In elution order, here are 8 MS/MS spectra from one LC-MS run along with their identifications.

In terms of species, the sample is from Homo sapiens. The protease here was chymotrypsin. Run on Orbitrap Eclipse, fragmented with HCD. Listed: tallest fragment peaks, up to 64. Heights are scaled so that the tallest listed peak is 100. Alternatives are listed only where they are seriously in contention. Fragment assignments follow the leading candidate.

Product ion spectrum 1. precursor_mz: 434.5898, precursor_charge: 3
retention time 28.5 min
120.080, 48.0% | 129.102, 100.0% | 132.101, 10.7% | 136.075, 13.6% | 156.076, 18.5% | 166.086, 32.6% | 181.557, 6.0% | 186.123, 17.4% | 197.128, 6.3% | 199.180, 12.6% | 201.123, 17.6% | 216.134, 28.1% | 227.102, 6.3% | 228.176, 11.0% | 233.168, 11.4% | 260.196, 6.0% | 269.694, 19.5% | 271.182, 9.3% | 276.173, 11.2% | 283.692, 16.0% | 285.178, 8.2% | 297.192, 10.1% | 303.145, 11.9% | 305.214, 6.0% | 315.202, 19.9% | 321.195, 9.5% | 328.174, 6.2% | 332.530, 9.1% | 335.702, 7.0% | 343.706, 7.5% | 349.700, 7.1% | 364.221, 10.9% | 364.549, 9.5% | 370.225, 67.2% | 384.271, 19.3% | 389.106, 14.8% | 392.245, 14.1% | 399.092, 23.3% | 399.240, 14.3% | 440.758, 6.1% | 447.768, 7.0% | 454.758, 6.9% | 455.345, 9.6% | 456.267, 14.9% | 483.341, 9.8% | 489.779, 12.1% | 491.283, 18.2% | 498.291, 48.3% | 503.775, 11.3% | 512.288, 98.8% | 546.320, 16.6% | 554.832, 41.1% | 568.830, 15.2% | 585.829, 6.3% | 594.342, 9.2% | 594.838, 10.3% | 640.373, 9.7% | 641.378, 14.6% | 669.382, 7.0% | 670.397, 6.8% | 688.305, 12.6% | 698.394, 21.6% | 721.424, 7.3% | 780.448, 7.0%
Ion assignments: y1 = 132.101; y2 = 260.196; y5 = 491.283; b3 = 328.174; b4 = 456.267; b5²⁺ = 285.178; b6 = 698.394; b6²⁺ = 349.700; b11²⁺ = 585.829; b3-NH3²⁺ = 156.076; b5-H2O²⁺ = 276.173; b8-H2O²⁺ = 440.758; a6 = 670.397
Likeliest peptide: GNRKLEISSGKL 90%
Theoretical neutral mass: 1300.7463 Da; Precursor error: +1.0 ppm; Explained intensity: 13%; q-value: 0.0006

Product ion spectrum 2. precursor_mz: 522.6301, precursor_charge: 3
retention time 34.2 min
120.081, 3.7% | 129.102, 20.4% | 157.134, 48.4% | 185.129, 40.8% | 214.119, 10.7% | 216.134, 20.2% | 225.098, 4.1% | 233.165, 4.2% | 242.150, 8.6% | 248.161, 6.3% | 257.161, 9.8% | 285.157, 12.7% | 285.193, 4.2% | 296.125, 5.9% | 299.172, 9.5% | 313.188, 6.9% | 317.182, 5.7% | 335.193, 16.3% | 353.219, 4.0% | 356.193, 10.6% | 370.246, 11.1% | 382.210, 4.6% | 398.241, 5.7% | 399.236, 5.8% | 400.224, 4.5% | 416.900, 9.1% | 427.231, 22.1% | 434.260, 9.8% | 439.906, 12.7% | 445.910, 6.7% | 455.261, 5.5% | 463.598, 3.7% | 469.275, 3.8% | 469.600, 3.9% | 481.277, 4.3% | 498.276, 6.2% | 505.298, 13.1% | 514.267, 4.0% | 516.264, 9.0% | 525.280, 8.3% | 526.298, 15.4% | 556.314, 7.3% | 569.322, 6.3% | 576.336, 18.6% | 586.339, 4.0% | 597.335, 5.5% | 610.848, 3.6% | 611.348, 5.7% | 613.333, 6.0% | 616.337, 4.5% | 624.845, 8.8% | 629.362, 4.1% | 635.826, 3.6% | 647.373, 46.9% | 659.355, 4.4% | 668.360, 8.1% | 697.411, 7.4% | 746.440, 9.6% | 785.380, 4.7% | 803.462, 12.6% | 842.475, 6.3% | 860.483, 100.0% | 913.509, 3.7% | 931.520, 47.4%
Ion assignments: y4 = 455.261; y5 = 526.298; b6 = 697.411; b10²⁺ = 556.314; b11²⁺ = 624.845; b12²⁺ = 668.360; b11-NH3²⁺ = 616.337; b12-H2O²⁺ = 659.355
Likeliest peptide: QRLGNKTEIAHSVL 90%
Theoretical neutral mass: 1564.8685 Da; Precursor error: -0.0 ppm; Explained intensity: 8%; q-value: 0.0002

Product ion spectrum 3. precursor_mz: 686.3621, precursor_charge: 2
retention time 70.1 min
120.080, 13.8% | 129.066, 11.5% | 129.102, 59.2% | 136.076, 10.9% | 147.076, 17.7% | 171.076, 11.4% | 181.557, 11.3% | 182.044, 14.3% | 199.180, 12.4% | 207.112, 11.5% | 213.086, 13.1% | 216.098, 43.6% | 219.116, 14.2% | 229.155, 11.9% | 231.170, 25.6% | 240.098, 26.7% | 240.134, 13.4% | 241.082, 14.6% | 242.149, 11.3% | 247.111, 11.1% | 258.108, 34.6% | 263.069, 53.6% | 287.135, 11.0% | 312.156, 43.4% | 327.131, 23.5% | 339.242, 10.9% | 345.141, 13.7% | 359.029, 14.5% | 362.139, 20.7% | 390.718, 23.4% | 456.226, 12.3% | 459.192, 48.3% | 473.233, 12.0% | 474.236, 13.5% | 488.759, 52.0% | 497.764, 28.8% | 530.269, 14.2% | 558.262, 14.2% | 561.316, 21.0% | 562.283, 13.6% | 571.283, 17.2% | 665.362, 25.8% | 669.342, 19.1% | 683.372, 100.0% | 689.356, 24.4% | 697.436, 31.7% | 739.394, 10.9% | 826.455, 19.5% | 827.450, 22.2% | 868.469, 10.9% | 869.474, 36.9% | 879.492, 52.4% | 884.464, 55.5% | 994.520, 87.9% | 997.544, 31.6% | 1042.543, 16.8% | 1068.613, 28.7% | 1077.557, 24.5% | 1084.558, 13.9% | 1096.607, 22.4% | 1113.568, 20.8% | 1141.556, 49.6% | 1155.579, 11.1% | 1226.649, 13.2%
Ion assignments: y2 = 231.170; y6 = 689.356; b3 = 216.098; b4 = 345.141; b5 = 473.233; b7 = 683.372; b8²⁺ = 390.718; b9 = 879.492; b10 = 994.520; b10²⁺ = 497.764; b11 = 1141.556; b11²⁺ = 571.283; b4-H2O = 327.131; b7-H2O = 665.362; b10-H2O²⁺ = 488.759; b11-CH4SO = 1077.557; b11-H2O²⁺ = 562.283; a11 = 1113.568; PVD internal = 312.156; KPL internal = 339.242; VDM(ox) internal = 362.139; PVDM(ox) internal = 459.192; PVDM(ox)V internal = 558.262
Likeliest peptide: GGTEKPLPVDM(ox)VL 99%
Theoretical neutral mass: 1370.7116 Da; Precursor error: -1.4 ppm; Explained intensity: 49%; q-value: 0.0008

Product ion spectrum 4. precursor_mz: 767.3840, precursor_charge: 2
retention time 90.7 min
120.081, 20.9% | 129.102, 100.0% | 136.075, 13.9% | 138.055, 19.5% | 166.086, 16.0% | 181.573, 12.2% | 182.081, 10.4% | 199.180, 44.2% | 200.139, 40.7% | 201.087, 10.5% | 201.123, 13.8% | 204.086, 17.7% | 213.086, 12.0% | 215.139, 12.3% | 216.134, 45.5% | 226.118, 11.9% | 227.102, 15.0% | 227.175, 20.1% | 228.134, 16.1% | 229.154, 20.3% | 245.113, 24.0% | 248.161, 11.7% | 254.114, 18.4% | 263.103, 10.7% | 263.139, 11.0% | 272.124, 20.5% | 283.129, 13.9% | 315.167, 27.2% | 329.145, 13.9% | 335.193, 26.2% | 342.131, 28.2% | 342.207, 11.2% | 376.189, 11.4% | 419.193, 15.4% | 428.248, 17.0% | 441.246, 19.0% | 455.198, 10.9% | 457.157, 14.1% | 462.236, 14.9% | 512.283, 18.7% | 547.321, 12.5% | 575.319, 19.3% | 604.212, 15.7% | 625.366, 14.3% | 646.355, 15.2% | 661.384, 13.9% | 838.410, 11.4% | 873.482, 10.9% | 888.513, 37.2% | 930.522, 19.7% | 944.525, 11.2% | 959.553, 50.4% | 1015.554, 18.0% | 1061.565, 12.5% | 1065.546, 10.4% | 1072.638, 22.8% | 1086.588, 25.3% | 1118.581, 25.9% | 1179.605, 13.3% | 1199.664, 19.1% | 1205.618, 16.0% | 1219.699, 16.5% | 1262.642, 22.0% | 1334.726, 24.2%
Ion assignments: y8 = 930.522; y9 = 1061.565; y10 = 1118.581; y11 = 1205.618; y12 = 1262.642; b2 = 201.087; b3 = 272.124; b4 = 329.145; b3-H2O = 254.114
Likeliest peptide: (ac)-ASAGSGMEEVRVSVL 90%
Theoretical neutral mass: 1532.7505 Da; Precursor error: +1.9 ppm; Explained intensity: 13%; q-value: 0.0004

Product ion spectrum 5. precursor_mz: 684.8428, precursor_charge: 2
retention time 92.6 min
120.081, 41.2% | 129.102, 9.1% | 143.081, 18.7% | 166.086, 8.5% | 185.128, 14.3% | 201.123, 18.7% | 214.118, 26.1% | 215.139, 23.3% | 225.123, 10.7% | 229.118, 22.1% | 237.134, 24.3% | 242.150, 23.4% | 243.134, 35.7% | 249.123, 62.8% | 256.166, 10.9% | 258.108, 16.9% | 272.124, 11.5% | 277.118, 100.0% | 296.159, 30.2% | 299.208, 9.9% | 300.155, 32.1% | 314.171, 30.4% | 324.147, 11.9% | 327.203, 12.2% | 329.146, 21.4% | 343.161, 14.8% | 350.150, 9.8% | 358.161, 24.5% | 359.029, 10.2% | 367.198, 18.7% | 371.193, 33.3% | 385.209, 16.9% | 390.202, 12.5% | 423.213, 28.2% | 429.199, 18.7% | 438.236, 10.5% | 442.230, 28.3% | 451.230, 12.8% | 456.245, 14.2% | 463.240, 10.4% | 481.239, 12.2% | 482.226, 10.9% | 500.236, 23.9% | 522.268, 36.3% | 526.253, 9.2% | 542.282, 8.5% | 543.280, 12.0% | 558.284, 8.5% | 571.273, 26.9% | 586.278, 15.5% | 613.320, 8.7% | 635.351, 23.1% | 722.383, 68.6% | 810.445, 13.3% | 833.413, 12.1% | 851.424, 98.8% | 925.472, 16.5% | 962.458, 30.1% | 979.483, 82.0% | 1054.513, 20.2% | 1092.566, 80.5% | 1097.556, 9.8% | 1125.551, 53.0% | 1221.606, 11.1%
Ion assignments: y1 = 166.086; y3 = 451.230; y4 = 522.268; y5 = 635.351; y6 = 722.383; y7 = 851.424; y8 = 979.483; y9 = 1092.566; y10 = 1221.606; b2 = 277.118; b3 = 390.202; y7-H2O = 833.413; y8-NH3 = 962.458; y8-H2O²⁺ = 481.239; a2 = 249.123; IA internal = 185.128; SI internal = 201.123; EL-CO internal = 215.139; EL-H2O internal = 225.123; LQ internal = 242.150; EL internal = 243.134; QE internal = 258.108; ELQ internal = 371.193; ELQE internal = 500.236; imm. F = 120.081
Likeliest peptide: FELQESIAREF 99%
Theoretical neutral mass: 1367.6721 Da; Precursor error: -0.8 ppm; Explained intensity: 56%; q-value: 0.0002

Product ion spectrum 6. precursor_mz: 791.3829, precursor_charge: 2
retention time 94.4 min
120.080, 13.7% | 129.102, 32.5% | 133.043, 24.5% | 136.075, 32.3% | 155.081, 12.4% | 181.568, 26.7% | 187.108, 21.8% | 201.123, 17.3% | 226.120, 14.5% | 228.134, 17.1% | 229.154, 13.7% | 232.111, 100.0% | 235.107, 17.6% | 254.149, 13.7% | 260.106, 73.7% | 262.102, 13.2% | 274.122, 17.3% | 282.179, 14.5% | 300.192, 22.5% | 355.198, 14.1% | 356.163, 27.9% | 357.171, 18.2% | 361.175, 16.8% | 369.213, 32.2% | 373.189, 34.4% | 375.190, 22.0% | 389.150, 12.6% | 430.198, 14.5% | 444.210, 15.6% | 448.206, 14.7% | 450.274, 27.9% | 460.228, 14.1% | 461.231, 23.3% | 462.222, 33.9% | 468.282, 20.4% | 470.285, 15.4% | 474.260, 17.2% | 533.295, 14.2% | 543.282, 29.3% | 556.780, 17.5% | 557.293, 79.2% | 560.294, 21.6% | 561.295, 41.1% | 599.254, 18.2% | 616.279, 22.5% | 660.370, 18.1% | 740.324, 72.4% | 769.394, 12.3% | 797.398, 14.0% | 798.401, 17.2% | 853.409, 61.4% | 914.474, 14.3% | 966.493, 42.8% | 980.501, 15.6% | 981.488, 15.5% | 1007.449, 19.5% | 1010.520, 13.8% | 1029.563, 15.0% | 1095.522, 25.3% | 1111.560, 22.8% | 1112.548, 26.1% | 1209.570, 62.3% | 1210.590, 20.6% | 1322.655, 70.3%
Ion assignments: y6 = 740.324; y7 = 853.409; y8 = 966.493; y9 = 1095.522; y10 = 1209.570; y11 = 1322.655; b2 = 260.106; b3 = 373.189; b5 = 616.279; b5-NH3 = 599.254; b10-H2O = 1111.560; b10-NH3 = 1112.548; a1 = 133.043; a2 = 232.111; LN internal = 228.134; imm. Y = 136.075
Likeliest peptide: C(cam)VLNEILGTERDY 99%
Theoretical neutral mass: 1580.7505 Da; Precursor error: +0.5 ppm; Explained intensity: 42%; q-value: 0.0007

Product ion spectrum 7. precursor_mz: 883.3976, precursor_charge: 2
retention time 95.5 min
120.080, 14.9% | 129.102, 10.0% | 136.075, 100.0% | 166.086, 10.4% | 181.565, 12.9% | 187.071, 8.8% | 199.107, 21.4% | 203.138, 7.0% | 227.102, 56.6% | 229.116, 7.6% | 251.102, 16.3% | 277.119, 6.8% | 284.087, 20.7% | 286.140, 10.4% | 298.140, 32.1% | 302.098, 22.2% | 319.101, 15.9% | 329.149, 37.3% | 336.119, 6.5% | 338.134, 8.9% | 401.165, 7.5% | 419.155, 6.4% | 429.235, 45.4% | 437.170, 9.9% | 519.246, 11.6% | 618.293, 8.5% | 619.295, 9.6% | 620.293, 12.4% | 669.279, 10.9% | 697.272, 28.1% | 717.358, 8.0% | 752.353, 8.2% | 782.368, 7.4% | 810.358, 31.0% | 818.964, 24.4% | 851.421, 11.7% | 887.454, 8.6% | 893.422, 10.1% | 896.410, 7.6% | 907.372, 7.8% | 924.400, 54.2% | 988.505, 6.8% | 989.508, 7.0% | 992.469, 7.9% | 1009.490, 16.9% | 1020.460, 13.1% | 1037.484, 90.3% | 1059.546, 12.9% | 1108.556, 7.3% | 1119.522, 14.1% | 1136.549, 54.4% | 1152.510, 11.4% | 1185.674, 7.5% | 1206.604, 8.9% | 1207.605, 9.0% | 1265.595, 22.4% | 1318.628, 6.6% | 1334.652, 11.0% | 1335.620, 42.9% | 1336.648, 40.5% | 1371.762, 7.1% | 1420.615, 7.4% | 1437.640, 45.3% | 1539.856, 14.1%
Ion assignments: y1 = 166.086; y2 = 329.149; b2 = 187.071; b3 = 286.140; b6 = 697.272; b7 = 810.358; b8 = 924.400; b9 = 1037.484; b9²⁺ = 519.246; b10 = 1136.549; b11 = 1265.595; b13 = 1437.640; b8-NH3 = 907.372; b9-NH3 = 1020.460; b10-NH3 = 1119.522; b13-NH3 = 1420.615; a6 = 669.279; a8 = 896.410; a9 = 1009.490; a10 = 1108.556; VE internal = 229.116; EGD-H2O internal = 284.087; EGD internal = 302.098; GDY internal = 336.119; VEGD internal = 401.165; imm. F = 120.080; imm. Y = 136.075
Likeliest peptide: DAVC(cam)NHLNLVEGDYF 99%
Theoretical neutral mass: 1764.7777 Da; Precursor error: +1.6 ppm; Explained intensity: 55%; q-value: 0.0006

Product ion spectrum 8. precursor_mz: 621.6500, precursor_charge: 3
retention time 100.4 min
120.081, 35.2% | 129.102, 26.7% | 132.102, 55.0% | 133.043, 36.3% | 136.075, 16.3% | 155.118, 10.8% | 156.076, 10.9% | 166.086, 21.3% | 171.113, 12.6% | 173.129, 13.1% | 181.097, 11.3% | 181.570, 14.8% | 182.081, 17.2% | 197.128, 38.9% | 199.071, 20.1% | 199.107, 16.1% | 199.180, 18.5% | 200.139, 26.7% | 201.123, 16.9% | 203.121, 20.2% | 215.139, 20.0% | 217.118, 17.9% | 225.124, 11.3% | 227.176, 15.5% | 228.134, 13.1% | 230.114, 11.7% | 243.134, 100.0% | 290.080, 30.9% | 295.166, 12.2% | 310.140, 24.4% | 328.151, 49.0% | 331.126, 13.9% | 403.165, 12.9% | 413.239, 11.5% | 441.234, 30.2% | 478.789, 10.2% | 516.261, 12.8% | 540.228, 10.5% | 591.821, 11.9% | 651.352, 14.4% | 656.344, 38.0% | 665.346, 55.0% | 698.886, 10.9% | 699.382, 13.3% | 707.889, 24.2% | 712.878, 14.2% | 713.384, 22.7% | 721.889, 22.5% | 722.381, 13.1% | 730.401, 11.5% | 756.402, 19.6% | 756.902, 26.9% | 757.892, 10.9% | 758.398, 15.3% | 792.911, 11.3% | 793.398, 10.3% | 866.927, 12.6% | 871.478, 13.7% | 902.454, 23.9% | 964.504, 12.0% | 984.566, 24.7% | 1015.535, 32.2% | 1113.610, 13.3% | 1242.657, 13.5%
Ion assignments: y1 = 132.102; b4 = 516.261; b6 = 758.398; b7 = 871.478; b8 = 984.566; b9 = 1113.610; b10 = 1242.657; b11²⁺ = 665.346; b12²⁺ = 721.889; y2-H2O = 243.134; y3-H2O = 403.165; b11-H2O²⁺ = 656.344; b12-H2O²⁺ = 712.878; b13-NH3²⁺ = 793.398; a2 = 203.121; a6 = 730.401; imm. C(cam) = 133.043; b12-H2O²⁺ iso1 = 713.384
Likeliest peptide: VMERKNILEESLC(cam)EL 99%
Theoretical neutral mass: 1861.9278 Da; Precursor error: +0.2 ppm; Explained intensity: 37%; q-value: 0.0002